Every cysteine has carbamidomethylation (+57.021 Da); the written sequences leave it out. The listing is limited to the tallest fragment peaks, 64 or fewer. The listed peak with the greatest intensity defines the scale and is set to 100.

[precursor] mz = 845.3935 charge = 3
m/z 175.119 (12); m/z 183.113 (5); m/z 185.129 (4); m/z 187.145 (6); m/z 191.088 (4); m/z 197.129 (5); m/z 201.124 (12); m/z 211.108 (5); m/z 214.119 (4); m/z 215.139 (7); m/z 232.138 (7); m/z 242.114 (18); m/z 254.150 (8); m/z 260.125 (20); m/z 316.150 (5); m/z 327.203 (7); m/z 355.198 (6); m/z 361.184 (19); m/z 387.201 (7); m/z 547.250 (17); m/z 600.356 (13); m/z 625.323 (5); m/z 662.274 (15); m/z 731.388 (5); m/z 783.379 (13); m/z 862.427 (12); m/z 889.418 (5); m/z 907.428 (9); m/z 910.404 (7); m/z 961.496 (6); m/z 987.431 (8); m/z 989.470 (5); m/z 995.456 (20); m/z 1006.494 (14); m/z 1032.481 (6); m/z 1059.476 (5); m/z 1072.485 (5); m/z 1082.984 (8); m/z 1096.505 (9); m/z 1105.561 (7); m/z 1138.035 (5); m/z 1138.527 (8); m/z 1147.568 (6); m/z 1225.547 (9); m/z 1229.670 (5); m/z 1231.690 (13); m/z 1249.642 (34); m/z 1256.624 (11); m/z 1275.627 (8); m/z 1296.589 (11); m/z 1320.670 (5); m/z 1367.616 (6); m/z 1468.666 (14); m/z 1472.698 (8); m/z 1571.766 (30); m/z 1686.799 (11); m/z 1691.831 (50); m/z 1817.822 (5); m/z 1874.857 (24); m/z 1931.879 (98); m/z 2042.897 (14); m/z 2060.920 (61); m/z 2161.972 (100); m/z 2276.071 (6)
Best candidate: TGTLTEGGMDVSELRPLDDADEGR
How sure: 99%
PTMs: none
Chemical formula: C102H168N30O43S
Calculated mass: 2533.1602 Da
Mass error: -0.6 ppm
Bond coverage: 16 of 23
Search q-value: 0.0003
Organism: Streptomyces rimosus
Observed mass: 2533.159 Da
Order not fixed by the main ion series: T1-T3, S12-E13, L14-R15, P16-D18, A20-D21
Peak assignments: [(175.119, "y_1"), (187.145, "TL-28 internal"), (197.129, "TL-18 internal"), (215.139, "TL internal"), (232.138, "y_2"), (242.114, "b_3-18"), (260.125, "b_3"), (316.150, "VSE internal"), (355.198, "b_4-18"), (361.184, "y_3"), (547.250, "y_5"), (662.274, "y_6"), (987.431, "y_9"), (1072.485, "y_20-18^2"), (1138.035, "y_21^2"), (1138.527, "y_21^2 13C"), (1256.624, "y_11"), (1472.698, "y_13"), (1571.766, "y_14"), (1686.799, "y_15"), (1817.822, "y_16"), (1874.857, "y_17"), (1931.879, "y_18"), (2042.897, "y_19-18"), (2060.920, "y_19"), (2161.972, "y_20")]

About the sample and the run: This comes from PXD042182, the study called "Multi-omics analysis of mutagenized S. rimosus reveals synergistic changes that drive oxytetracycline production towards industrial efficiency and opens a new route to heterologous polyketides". Taxonomy: Streptomyces rimosus subsp. rimosus. Recorded for this sample: material: cells. The peptides come from proteins digested with trypsin. Note that the instrument was Q Exactive HF. Charge deconvolution was applied to those fragments whose charge was readable.